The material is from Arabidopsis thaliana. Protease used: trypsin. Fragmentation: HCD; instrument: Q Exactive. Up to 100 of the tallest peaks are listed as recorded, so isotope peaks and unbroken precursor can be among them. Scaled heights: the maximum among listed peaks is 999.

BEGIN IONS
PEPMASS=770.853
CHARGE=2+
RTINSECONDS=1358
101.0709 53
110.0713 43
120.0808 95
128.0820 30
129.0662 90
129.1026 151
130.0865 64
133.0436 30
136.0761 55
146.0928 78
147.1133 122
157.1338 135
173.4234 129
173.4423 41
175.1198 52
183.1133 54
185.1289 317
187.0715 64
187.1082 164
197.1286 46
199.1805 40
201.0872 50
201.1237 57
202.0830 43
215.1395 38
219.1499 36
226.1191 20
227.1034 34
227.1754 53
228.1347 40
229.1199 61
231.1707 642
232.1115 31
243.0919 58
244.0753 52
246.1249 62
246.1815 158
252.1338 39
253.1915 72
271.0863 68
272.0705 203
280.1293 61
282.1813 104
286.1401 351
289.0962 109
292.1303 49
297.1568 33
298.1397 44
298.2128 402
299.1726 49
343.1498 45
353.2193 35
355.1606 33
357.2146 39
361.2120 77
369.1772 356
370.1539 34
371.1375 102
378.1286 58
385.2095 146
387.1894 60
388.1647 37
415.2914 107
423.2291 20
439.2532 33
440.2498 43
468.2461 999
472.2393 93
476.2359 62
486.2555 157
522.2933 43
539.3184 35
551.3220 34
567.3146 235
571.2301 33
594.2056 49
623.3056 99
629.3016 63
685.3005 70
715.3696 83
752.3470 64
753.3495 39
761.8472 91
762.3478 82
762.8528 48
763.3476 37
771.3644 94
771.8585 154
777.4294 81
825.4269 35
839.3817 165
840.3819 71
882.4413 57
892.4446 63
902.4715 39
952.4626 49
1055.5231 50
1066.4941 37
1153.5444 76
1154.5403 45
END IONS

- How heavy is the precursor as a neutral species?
  M = (m/z − 1.00728) × 2 = 1539.691 Da.

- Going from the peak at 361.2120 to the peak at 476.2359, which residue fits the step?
  The gap amounts to 115.0239; the matching residue is aspartate (D) at residue mass 115.0269.

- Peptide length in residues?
  It has 13 residues.

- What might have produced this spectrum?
  * QC[Carbamidomethyl]VSNLSEFDDVK 0.99

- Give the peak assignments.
  y(1) 147.1133, y(2) 246.1815, y(3) 361.2120, y(4) 476.2359, y(5) 623.3056, y(6) 752.3470, y(7) 839.3817, y(8) 952.4626, y(9) 1066.4941, y(10) 1153.5444, b(2) 289.0962, b(3) 388.1647, y(1)-18 129.1026, y(1)-17 130.0865, b(2)-18 271.0863, b(2)-17 272.0705, b(3)-18 370.1539, b(3)-17 371.1375, b(5)-18 571.2301, b(6)-17 685.3005, a(1) 101.0709, precursor-18(2+) 761.8472, int FDD 378.1286, imm. F 120.0808, imm. C(cam) 133.0436, y(6) M+1 753.3495, precursor-18(2+) M+1 762.3478, precursor-18(2+) M+2 762.8528, precursor-18(2+) M+3 763.3476, y(7) M+1 840.3819, y(10) M+1 1154.5403

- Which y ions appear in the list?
  y1, y2, y3, y4, y5, y6, y7, y8, y9 and y10.

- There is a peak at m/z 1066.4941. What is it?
  The ion observed at m/z 1066.4941 is y(9). It represents the last 9 residues (NLSEFDDVK), charge 1+.